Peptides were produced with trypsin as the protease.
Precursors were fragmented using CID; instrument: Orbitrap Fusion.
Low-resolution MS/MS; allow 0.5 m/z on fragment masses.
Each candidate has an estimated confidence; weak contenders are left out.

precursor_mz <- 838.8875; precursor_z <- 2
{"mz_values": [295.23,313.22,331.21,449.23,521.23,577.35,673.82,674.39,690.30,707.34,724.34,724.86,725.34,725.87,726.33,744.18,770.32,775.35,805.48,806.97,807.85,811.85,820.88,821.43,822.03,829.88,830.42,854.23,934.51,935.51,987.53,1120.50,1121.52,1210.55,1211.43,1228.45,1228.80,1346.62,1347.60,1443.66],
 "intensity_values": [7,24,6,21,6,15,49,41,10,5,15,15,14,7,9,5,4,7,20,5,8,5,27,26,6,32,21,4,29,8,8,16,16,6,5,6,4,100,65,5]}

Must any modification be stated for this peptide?
No, there is none to report.

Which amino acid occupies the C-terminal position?
K (lysine).

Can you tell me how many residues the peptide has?
The peptide has 15 residues.

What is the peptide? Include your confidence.
AGTTPEWEDLQSQSK, 0.99

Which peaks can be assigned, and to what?
1346.62  y_11+
1347.60  y_11+ isotope
673.82  y_11++
829.88  precursor-H2O++
934.51  y_8+
313.22  b_4-H2O+
449.23  y_4+
805.48  y_7+
1120.50  y_9+
724.34  y_12++
577.35  y_5+
690.30  y_6+
935.51  y_8+ isotope
987.53  b_9+
775.35  y_13++
331.21  b_4+
1210.55  b_11-H2O+
1228.45  b_11+
1443.66  b_13+
1211.43  b_11-H2O+ isotope

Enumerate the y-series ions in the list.
y4, y5, y6, y7, y8, y9, y11, y12 and y13.

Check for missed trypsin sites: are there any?
No missed sites.